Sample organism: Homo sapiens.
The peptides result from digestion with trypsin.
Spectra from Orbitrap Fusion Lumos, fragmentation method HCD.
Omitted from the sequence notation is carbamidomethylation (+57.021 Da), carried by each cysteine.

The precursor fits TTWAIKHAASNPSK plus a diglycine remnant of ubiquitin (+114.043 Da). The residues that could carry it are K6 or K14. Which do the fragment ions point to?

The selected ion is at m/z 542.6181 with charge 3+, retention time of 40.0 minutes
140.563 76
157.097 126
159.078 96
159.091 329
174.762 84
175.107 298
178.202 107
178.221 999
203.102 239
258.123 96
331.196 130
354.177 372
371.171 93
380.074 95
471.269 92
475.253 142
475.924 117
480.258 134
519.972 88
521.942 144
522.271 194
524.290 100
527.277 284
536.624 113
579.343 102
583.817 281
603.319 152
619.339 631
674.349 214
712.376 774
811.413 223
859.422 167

Placement on K6 fits y3 at 331.196, y6 at 603.319 and y8 at 811.413; placement on K14 does not. The modification is placed on K6, which gives TTWAIK(gg)HAASNPSK.

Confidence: 99%
Matched peaks:
mz,ion
157.097,y3-H2O²⁺
159.078,int(AS)
159.091,imm. W
175.107,a2
203.102,b2
258.123,y5-NH3²⁺
331.196,y3
371.171,b3-H2O
475.253,y12³⁺
527.277,y9²⁺
536.624,p-H2O³⁺
583.817,y10²⁺
603.319,y6
619.339,y11²⁺
674.349,y7
712.376,y12²⁺
811.413,y8